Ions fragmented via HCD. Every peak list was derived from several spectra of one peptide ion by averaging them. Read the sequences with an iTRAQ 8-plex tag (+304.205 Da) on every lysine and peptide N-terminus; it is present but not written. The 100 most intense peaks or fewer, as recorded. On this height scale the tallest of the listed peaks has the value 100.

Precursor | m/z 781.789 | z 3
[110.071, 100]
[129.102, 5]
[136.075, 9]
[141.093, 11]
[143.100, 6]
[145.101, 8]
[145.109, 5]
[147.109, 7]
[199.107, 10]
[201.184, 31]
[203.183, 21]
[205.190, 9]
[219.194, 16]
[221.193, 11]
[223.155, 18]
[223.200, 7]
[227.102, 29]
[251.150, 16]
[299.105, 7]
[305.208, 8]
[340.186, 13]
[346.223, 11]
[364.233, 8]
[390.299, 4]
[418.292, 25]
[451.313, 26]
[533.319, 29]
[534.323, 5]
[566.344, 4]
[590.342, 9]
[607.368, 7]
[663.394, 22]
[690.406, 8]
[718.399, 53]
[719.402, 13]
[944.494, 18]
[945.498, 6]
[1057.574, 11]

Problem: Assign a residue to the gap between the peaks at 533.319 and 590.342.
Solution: Peak-to-peak difference 57.023; matches glycine (G), residue mass 57.021.

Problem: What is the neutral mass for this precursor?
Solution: 2342.345 Da = 3 × (m/z − 1.00728).

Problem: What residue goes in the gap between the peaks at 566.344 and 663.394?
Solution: The step is 97.050; proline (P) has residue mass 97.053 and matches it.

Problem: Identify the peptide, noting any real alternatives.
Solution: LDGQPELFIHIIPDK
Probability correct: 0.99
Alternatives: none close

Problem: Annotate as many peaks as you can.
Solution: [(110.071, "imm(H)"), (199.107, "int(PE-CO)"), (223.155, "int(IH-CO)"), (227.102, "int(PE)"), (251.150, "int(IH)"), (305.208, "cleaved tag"), (340.186, "int(PEL)"), (364.233, "int(IHI)"), (390.299, "a1"), (418.292, "b1"), (451.313, "y1"), (533.319, "b2"), (534.323, "b2 iso1"), (566.344, "y2"), (590.342, "b3"), (663.394, "y3"), (690.406, "a4"), (718.399, "b4"), (719.402, "b4 iso1"), (944.494, "b6"), (945.498, "b6 iso1"), (1057.574, "b7")]